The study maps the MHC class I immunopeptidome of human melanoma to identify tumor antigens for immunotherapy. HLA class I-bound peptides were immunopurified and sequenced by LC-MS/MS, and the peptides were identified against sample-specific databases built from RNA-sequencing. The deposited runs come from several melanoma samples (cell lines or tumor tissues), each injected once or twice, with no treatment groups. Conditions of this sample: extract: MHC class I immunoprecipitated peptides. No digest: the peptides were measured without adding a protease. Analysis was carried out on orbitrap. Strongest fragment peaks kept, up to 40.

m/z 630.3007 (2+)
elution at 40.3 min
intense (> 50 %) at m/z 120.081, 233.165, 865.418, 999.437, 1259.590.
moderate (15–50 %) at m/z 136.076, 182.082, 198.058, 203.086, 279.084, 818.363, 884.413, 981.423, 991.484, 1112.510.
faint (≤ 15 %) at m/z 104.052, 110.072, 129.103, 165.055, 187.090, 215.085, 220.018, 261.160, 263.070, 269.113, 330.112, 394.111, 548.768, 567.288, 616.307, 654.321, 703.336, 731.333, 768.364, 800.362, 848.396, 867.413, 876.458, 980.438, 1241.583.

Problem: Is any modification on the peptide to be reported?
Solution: The answer is no.

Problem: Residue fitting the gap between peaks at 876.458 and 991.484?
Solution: The interval measures 115.026 and matches aspartate (D), residue mass 115.027.

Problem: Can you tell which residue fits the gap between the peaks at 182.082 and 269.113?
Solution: Between the peaks lies a gap of 87.031, matching serine (S), for which the residue mass is 87.032.

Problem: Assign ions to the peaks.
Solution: 182.082 -> y1 +Y; 269.113 -> y2 +S; 884.413 -> y7; 999.437 -> y8 +D; 1112.510 -> y9 +L; 261.160 -> b2 +FL; 876.458 -> b7; 991.484 -> b8 +D; 981.423 -> y8-H2O; 233.165 -> a2; 1259.590 -> parent; 120.081 -> F immonium; 136.076 -> Y immonium

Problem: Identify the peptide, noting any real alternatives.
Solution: FLDSRKEDSY
Confidence: high
Probable co-eluting peptide: M(+15.99)MDPNSTQRY/2 at m/z 629.76, with 279.084 -> b2; 394.111 -> b3; 567.288 -> y4; 654.321 -> y5; 768.364 -> y6; 865.418 -> y7; 980.438 -> y8